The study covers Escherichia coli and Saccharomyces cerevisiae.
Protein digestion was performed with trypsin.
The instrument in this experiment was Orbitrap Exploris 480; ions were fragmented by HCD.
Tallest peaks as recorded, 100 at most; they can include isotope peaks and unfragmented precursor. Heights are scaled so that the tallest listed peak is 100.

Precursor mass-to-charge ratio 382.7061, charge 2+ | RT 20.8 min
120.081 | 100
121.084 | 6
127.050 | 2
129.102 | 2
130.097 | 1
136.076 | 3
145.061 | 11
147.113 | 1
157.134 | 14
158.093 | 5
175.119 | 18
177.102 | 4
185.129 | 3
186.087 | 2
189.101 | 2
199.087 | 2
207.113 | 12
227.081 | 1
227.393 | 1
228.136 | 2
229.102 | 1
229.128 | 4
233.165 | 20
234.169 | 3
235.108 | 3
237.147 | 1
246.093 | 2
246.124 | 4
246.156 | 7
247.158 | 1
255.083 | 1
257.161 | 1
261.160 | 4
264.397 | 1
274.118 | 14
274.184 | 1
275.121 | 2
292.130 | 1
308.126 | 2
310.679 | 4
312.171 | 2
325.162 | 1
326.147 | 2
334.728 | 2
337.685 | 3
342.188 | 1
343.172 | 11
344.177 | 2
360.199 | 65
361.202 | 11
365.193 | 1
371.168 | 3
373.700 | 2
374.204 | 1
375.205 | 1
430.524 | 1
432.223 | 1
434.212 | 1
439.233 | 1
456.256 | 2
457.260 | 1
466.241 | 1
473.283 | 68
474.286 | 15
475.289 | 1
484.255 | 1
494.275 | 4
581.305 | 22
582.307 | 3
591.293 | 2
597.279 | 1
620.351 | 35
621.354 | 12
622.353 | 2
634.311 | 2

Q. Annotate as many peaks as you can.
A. 175.119 y1, 246.156 y2, 360.199 y3, 473.283 y4, 237.147 y4(2+), 620.351 y5, 310.679 y5(2+), 145.061 b2, 292.130 b3, 158.093 y1-17, 229.128 y2-17, 342.188 y3-18, 343.172 y3-17, 456.256 y4-17, 127.050 b2-18, 274.118 b3-18, 373.700 precursor-18(2+), 186.087 int. NA, 207.113 int. SF-28, 228.136 int. IN, 233.165 int. FI-28, 235.108 int. SF, 261.160 int. FI, 375.205 int. FIN, 120.081 imm(F), 121.084 imm(F) M+1, 234.169 int. FI-28 M+1, 247.158 y2 M+1, 275.121 b3-18 M+1, 344.177 y3-17 M+1, 361.202 y3 M+1, 374.204 precursor-18(2+) M+1, 457.260 y4-17 M+1, 474.286 y4 M+1, 475.289 y4 M+2, 621.354 y5 M+1, 622.353 y5 M+2

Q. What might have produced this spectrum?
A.
1. GSFINAR (prob. 98%)

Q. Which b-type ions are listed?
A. b2 and b3.

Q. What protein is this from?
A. UDP-N-acetylmuramate--L-alanyl-gamma-D-glutamyl-meso-2,6-diaminoheptandioate ligase (mpl, P37773, Escherichia coli), residues 306 to 312.

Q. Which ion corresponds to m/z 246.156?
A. You are looking at y2 at m/z 246.156, which corresponds to the last 2 residues (AR), charge 1+.